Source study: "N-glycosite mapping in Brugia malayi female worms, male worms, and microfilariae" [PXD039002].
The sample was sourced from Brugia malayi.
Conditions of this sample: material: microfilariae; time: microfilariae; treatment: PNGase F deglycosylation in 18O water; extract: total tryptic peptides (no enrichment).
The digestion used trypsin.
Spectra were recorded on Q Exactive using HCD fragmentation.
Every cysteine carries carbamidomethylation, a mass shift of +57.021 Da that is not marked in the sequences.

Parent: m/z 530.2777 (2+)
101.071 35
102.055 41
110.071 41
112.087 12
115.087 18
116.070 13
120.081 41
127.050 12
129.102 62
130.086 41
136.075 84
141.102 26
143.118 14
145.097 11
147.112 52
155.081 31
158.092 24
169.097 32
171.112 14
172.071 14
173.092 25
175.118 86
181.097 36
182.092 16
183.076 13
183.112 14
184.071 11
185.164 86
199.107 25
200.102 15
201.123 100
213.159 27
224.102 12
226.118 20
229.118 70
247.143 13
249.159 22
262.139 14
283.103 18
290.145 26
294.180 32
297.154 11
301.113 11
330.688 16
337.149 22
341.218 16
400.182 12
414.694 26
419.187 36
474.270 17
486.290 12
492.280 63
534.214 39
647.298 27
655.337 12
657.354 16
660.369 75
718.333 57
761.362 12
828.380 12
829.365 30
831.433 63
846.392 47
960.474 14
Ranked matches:
1. VEGNPAPTFK (confidence 99%)
Mods: none | Formula: C48H74N12O15 | Theoretical neutral mass: 1058.5397 Da | Precursor mass error: +1.1 ppm | Intensity explained: 37% | Bond coverage: 6 of 9 | Protein match: non-specific serine/threonine protein kinase (bma-unc-22, A0A0K0JSP5) | Location: 604-613 | Species: Brugia malayi | Order not fixed by the main ion series: G3-N4, P5-A6, P7-T8
Interpreted peaks:
ion	m/z
a2	201.123
y6	660.369
b2	229.118
y8	831.433
y4	492.280
y1-H2O	129.102
y1	147.112
imm. F	120.081
imm. E	102.055
y1-NH3	130.086
y2	294.180
int EGN-H2O	283.103
y4-H2O	474.270
y6^2	330.688
y9	960.474
b4	400.182
int EGN	301.113